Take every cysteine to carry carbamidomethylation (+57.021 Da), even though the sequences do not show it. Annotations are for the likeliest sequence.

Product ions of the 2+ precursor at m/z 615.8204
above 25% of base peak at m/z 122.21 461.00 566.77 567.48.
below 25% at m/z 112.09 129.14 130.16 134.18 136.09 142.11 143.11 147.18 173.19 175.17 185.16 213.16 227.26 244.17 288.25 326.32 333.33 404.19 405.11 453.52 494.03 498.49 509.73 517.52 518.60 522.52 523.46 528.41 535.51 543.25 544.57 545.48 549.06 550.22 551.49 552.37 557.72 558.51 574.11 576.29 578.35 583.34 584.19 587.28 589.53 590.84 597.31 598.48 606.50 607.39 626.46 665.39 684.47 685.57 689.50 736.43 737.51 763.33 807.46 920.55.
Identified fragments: 175.17 is y1 +R, 288.25 is y2 +L, 626.46 is y5 +GNS(ph), 763.33 is y6 +H, 453.52 is y8++ +AA, 509.73 is y9++ +I, 213.16 is b2 +VL, 326.32 is b3 +I, 528.41 is y5-H3PO4, 665.39 is y6-H3PO4, 736.43 is y7-H3PO4, 807.46 is y8-H3PO4, 920.55 is y9-H3PO4, 461.00 is y9-H3PO4++, 517.52 is y10-H3PO4++, 587.28 is b6-H2O, 185.16 is a2, 566.77 is parent-H3PO4++
Top hit: VLIAAHGNS(ph)LR
Reliability: 0.99
Mods: phosphorylation on S9 | Chemical formula: C50H88N17O17P | Precursor error: -1.6 ppm

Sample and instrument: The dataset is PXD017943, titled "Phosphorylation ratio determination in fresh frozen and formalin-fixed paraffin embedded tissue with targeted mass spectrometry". The specimen is from Homo sapiens. Recorded for this sample: material: formalin-fixed paraffin-embedded brain tissue; clinical group: normal brain. Instrument | Orbitrap Fusion Lumos. Fragment m/z values are accurate only to about 0.5.